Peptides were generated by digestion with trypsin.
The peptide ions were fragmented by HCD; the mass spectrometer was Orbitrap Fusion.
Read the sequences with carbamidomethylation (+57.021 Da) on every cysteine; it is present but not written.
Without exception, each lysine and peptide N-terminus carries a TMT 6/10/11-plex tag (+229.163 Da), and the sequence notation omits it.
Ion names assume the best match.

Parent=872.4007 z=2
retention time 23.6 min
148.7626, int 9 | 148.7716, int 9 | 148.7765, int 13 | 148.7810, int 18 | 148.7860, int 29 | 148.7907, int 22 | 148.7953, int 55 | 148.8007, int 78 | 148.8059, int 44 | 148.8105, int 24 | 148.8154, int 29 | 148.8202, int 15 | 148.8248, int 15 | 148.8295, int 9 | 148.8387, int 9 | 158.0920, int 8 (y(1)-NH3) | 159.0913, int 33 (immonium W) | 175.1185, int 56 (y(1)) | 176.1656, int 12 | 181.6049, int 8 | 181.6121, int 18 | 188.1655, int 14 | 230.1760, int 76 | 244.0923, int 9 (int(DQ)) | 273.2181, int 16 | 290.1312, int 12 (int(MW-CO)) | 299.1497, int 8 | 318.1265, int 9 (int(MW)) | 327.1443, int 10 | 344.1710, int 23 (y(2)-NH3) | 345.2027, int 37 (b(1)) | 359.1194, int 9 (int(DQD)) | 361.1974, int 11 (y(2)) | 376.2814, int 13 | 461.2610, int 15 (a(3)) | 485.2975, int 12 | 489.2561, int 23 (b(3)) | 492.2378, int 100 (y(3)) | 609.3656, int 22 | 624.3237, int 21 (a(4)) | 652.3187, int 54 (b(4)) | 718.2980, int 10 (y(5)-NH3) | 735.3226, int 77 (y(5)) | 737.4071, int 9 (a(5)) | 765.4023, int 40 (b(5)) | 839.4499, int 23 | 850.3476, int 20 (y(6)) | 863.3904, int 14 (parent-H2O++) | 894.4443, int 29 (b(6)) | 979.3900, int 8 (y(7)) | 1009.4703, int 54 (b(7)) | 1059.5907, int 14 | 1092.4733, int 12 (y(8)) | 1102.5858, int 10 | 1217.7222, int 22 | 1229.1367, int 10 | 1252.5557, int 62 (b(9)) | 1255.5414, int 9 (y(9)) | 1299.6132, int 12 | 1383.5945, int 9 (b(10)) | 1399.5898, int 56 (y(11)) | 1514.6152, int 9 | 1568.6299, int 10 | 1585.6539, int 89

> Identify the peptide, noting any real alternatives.
- DGSYLEDQDMWR, 99%

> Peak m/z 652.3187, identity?
The m/z 652.3187 peak is b(4), meaning the first 4 residues (DGSY), charge 1+.

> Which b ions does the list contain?
b1, b3, b4, b5, b6, b7, b9 and b10.